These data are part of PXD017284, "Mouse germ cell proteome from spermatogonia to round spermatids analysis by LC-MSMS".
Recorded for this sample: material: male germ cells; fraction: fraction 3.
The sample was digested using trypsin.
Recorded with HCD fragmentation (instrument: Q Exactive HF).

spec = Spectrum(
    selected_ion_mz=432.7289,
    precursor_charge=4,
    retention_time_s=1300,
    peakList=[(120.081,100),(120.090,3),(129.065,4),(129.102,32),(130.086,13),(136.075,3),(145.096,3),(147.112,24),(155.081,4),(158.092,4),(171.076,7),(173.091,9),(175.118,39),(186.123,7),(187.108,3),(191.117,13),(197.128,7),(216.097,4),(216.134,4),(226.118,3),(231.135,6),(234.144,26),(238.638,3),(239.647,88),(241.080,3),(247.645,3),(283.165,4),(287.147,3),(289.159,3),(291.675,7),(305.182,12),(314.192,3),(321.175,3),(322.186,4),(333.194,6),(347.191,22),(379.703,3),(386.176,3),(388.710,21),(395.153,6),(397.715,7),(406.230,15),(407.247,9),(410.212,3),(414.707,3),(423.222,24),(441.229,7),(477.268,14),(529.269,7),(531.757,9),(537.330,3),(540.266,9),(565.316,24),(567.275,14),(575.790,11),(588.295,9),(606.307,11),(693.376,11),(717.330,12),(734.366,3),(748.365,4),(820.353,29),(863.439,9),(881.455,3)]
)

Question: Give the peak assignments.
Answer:
147.112  y1 +K
234.144  y2 +S
305.182  y3 +A
406.230  y4 +T
477.268  y5 +A
606.307  y6 +E
734.366  y7 +Q
407.247  b3 +RLH
247.645  b4++ +S
565.316  b5 +A
283.165  b5++
693.376  b6 +Q
347.191  b6++
397.715  b7++ +T
881.455  b8 +S
441.229  b8++
129.102  y1-H2O
130.086  y1-NH3
216.134  y2-H2O
588.295  y6-H2O
717.330  y7-NH3
238.638  b4-H2O++
388.710  b7-H2O++
863.439  b8-H2O

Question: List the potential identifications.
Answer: RLHSAQTSIQEATASK 99%

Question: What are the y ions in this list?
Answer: y1, y2, y3, y4, y5, y6 and y7.

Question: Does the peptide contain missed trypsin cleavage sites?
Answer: Total missed: 1 (after R1).

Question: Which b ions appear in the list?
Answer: b3, b4, b5, b6, b7 and b8.